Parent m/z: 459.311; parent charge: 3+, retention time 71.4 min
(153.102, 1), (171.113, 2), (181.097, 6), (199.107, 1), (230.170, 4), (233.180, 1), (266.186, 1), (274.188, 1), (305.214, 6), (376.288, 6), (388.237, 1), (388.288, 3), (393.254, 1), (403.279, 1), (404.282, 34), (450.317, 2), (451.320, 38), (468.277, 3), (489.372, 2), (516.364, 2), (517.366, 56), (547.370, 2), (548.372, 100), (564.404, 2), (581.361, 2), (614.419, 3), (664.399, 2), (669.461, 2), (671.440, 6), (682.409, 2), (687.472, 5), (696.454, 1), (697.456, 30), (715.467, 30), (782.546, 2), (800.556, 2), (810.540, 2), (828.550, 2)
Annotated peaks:
y2: 548.372
b2: 517.366
y1: 451.320
b1: 404.282
b4: 715.467
b4-H2O: 697.456
whole tag: 305.214
a1: 376.288
int PT-H2O: 181.097
a4: 687.472
b3: 614.419
a5: 800.556
a2: 489.372
b5: 828.550
int PT-CO: 171.113
b5-H2O: 810.540
int PT: 199.107
Rank 1: [+304.2071]-VLPTIPK[+304.2071]
Reliability: 0.90
Other possibilities: [+304.2071]-VLPTLPK[+304.2071], 0.05
The sequence fits with Ile and with Leu.
Molecular formula: C53[13C]14H116N10[15N]4O15; Calculated monoisotopic mass: 1374.9096 Da; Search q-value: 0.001; Neutral mass: 1374.911 Da

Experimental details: organism=Rattus norvegicus. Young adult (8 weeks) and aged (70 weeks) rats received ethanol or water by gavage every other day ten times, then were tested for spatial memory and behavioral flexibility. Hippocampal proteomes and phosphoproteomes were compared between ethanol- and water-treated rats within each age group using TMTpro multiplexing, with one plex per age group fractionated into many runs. Proteins were cut into peptides with trypsin. The instrument was Q Exactive HF.